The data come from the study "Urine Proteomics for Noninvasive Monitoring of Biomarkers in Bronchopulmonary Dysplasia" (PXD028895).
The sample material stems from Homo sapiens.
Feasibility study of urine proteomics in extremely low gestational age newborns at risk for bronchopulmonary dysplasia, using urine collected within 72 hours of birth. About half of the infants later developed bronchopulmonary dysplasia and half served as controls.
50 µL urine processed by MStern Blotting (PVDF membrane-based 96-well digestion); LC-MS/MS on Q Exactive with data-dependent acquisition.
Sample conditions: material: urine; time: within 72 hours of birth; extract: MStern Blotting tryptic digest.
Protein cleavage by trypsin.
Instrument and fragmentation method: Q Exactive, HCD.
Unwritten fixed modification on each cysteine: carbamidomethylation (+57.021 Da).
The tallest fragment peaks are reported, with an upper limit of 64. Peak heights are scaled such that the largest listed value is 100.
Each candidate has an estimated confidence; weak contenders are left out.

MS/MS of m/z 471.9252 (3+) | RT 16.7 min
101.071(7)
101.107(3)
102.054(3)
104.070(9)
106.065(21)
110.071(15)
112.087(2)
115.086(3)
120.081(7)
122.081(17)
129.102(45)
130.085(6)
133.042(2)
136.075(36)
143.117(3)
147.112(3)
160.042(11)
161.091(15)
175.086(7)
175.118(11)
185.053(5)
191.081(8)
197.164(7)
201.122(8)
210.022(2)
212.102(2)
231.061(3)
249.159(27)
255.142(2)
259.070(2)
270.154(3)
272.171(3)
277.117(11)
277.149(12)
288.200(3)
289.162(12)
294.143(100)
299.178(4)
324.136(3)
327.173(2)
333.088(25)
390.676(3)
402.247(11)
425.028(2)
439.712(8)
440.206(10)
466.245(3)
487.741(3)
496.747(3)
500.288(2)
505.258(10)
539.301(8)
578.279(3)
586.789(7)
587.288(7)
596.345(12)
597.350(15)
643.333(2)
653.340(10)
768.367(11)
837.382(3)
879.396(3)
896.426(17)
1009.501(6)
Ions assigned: 175.12 -> y1; 289.16 -> y2; 402.25 -> y3; 539.30 -> y4; 270.15 -> y4++; 653.34 -> y5; 327.17 -> y5++; 768.37 -> y6; 896.43 -> y7; 1009.50 -> y8; 505.26 -> y8++; 586.79 -> y9++; 643.33 -> y10++; 879.40 -> y7-NH3; 439.71 -> y7-H2O++; 440.21 -> y7-NH3++; 496.75 -> y8-NH3++; 578.28 -> y9-NH3++; 101.11 -> a1; 466.25 -> p-NH3+++; 101.07 -> Q immonium; 110.07 -> H immonium; 112.09 -> R-NH3 immonium; 136.08 -> Y immonium; 587.29 -> y9++ 13C
Suggested sequence: KLYLQDNHINR (confidence 99%)
Chemical formula: C62H100N20O18
Calculated monoisotopic mass: 1412.7524 Da
Precursor mass error: +0.9 ppm
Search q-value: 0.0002
Organism: Homo sapiens
Order taken from the database: none